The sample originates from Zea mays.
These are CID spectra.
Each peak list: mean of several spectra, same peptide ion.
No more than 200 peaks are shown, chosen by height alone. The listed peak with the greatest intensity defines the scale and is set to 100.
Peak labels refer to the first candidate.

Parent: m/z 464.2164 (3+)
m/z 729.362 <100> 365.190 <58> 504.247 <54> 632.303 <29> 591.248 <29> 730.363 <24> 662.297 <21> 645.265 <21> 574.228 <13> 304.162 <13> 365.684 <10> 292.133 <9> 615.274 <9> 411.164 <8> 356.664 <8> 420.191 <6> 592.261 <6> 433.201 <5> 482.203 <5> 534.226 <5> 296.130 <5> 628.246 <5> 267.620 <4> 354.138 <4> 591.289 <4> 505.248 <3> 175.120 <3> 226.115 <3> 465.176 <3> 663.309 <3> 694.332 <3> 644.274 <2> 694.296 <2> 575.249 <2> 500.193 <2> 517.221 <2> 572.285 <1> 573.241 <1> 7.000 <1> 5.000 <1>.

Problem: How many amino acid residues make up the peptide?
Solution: The peptide is 12 residues long.

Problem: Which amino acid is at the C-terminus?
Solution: R, arginine.

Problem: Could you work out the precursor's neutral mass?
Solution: It is 1389.627 Da, since (m/z − 1.00728) × 3 gives that value.

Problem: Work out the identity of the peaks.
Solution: {"175.120": "y1 +R", "304.162": "y2 +E", "433.201": "y3 +E", "504.247": "y4 +A", "632.303": "y5 +Q", "729.362": "y6 +P", "365.190": "y6(2+)", "292.133": "b2 +YQ", "420.191": "b3 +Q", "534.226": "b4 +N", "591.248": "b5 +G", "662.297": "b6 +A", "615.274": "y5-17", "356.664": "y6-17(2+)", "517.221": "b4-17", "573.241": "b5-18", "574.228": "b5-17", "644.274": "b6-18", "645.265": "b6-17", "505.248": "y4 iso1", "592.261": "b5 iso1", "663.309": "b6 iso1", "730.363": "y6 iso1"}

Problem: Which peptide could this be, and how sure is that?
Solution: YQQNGAPQAEER [0.99]

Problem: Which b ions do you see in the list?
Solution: b2, b3, b4, b5 and b6.